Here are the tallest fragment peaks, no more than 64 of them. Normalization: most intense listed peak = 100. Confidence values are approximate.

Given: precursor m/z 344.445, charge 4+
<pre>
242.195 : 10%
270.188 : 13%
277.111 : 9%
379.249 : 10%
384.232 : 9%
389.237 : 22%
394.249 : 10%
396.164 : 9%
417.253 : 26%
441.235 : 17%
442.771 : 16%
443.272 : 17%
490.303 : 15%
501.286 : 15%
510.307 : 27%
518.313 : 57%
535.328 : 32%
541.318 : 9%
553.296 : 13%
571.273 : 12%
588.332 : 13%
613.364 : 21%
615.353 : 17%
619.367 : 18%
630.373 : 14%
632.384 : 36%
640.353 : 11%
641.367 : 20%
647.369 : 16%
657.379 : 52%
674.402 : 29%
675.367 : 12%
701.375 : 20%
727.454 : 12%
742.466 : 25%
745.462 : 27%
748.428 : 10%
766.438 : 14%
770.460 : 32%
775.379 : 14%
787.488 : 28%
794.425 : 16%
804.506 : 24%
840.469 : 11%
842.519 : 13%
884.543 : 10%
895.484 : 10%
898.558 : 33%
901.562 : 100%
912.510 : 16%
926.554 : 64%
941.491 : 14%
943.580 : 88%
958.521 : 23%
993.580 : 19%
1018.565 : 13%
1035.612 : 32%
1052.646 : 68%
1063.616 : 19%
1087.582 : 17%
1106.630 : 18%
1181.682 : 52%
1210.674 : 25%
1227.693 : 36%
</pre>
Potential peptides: {"RLFTRLRHEF": "98%"}
PTMs: none | Molecular formula: C63H99N21O14 | Calculated mass: 1373.7680 Da | Intensity explained: 38% | Bond coverage: 6 of 9 | From protein: Interferon-induced GTP-binding protein Mx1 (MX1, P20591) | Organism: Homo sapiens | Order taken from the database: R1-L2, H8-F10
Fragment assignments:
y5: 701.375
y7: 958.521
y8^2: 553.296
b2: 270.188
b3: 417.253
b4: 518.313
b5: 674.402
b6: 787.488
b6^2: 394.249
b7: 943.580
y2-H2O: 277.111
y4-NH3: 571.273
y6-NH3: 840.469
y7-NH3: 941.491
y8-H2O: 1087.582
b4-NH3: 501.286
b5-NH3: 657.379
b6-NH3: 770.460
b7-NH3: 926.554
b8-NH3: 1063.616
a2: 242.195
a4: 490.303

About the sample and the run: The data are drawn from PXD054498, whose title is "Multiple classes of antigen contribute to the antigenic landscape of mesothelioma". The sample originates from Homo sapiens. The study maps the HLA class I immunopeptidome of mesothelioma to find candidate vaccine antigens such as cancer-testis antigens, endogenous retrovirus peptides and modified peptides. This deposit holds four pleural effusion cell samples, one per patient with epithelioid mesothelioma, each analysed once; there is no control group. No protease was used to prepare these peptides. Source instrument: Bruker Daltonics timsTOF series.